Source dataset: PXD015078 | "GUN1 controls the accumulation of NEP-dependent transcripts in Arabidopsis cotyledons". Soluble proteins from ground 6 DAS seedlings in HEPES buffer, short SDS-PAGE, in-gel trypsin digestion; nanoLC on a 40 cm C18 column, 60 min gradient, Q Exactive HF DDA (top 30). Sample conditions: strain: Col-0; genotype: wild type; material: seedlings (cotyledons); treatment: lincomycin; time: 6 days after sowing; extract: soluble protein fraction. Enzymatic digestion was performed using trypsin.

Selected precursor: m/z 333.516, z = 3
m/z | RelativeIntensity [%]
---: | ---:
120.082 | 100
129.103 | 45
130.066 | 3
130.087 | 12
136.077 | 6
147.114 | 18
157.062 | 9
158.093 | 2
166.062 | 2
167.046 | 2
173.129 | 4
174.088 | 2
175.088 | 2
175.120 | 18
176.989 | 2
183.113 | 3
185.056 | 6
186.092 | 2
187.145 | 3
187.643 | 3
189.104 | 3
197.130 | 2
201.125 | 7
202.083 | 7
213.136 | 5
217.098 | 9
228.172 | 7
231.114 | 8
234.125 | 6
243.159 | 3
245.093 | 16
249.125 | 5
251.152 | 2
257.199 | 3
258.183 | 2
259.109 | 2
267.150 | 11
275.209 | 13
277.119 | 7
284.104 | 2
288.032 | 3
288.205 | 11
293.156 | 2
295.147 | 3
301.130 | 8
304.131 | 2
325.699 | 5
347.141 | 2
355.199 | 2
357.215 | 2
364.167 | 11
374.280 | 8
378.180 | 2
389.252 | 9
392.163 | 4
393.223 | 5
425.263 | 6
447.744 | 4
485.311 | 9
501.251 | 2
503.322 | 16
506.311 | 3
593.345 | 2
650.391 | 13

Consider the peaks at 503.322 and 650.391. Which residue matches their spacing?
Delta = 147.069; match: phenylalanine (F) (residue mass 147.068).

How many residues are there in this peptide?
Peptide length = 8 residues.

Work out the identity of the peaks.
y1 +K (147.114); y2 +K (275.209); y3 +V (374.280); y3(2+) (187.643); y4 +E (503.322); y5 +F (650.391); y5(2+) (325.699); b2 +SN (202.083); y1-H2O (129.103); y1-NH3 (130.087); y2-H2O (257.199); y2-NH3 (258.183); y4-H2O (485.311); y4-H2O(2+) (243.159); y7-NH3(2+) (447.744); b2-NH3 (185.056); a2 (174.088); int VK (228.172); int FE-CO (249.125); int FE-H2O (259.109); int FF-CO (267.150); int FE (277.119); int FF (295.147); int EVK (357.215); immonium F (120.082)

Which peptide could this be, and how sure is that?
1. SNFFEVKK, very strong, 99%